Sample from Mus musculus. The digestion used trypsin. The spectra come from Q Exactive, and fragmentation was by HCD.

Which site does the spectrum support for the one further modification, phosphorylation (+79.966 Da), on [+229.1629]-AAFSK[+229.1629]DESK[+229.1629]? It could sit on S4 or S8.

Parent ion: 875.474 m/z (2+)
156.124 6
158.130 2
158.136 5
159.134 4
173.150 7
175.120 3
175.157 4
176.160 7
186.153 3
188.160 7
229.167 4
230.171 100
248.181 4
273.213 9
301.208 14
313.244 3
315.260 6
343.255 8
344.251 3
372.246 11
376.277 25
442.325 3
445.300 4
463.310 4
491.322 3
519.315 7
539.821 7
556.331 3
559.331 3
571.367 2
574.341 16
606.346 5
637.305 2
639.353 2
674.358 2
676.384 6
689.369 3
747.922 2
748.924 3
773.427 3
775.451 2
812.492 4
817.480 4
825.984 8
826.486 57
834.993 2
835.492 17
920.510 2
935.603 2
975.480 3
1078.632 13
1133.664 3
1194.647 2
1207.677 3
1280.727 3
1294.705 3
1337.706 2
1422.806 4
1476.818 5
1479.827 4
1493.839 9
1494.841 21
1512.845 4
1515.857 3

Putting the modification on S8 matches b6++ at 539.821, b4 at 606.346 and b6 at 1078.632; putting it on S4 does not. Site = S8; peptide = [+229.1629]-AAFSK[+229.1629]DES[+79.9663]K[+229.1629].

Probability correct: 99%
Interpreted peaks: cleaved tag at 230.171, precursor-H3PO4++ at 826.486, y1 at 376.277, y3-H3PO4 at 574.341, b1 at 301.208, b6 at 1078.632, b2 at 372.246, a1 at 273.213, b6++ at 539.821, b3 at 519.315, y8-H3PO4++ at 676.384, b4 at 606.346, y2-H3PO4 at 445.300, y4-H3PO4 at 689.369, b7 at 1207.677, y6-H3PO4 at 1133.664, a3 at 491.322, a2 at 344.251, y7-H3PO4 at 1280.727